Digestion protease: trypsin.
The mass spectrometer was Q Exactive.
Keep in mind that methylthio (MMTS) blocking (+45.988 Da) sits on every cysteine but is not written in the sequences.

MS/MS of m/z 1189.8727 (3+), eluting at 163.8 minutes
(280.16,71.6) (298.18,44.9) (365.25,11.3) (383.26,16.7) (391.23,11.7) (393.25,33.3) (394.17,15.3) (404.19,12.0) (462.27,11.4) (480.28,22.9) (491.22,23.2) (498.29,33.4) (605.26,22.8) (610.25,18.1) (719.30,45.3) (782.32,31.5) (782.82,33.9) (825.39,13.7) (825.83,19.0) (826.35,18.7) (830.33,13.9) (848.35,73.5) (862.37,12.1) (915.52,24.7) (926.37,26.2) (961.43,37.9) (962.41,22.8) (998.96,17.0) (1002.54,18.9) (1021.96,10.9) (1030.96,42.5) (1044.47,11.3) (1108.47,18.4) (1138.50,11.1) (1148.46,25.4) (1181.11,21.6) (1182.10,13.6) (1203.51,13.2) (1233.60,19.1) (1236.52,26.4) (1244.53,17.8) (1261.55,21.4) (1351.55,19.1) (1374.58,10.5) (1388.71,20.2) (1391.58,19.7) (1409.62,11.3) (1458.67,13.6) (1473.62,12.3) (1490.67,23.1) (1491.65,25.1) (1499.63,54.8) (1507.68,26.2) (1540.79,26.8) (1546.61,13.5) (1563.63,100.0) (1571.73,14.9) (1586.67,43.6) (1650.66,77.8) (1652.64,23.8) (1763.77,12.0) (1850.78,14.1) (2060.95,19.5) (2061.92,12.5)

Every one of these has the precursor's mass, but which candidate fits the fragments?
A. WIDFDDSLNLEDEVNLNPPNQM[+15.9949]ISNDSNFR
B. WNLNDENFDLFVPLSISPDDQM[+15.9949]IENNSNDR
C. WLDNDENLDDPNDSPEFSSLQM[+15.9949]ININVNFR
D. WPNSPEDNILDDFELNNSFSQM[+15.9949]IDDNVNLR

B. Counting the matched b and y ions gives 0 for A, 18 for B, 0 for C and 2 for D.

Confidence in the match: firm
Explained peaks: int PLS-H2O at 280.16; int PLS at 298.18; y3 at 404.19; y4 at 491.22; int PLSIS at 498.29; y5 at 605.26; y10-NH3²⁺ at 610.25; y6 at 719.30; y13²⁺ at 782.32; y13²⁺+i at 782.82; y14²⁺ at 825.83; y7-H2O at 830.33; y7 at 848.35; y8 at 961.43; y18-CH4SO²⁺ at 998.96; y18-H2O²⁺ at 1021.96; y18²⁺ at 1030.96; y9-CH4SO at 1044.47; y9 at 1108.47; b9 at 1148.46; y10 at 1236.52; b10-NH3 at 1244.53; b10 at 1261.55; y11 at 1351.55; b11-NH3 at 1391.58; b12-NH3 at 1490.67; y13-CH4SO at 1499.63; b12 at 1507.68; y13-NH3 at 1546.61; y13 at 1563.63; y14-CH4SO at 1586.67; y14 at 1650.66; y16 at 1850.78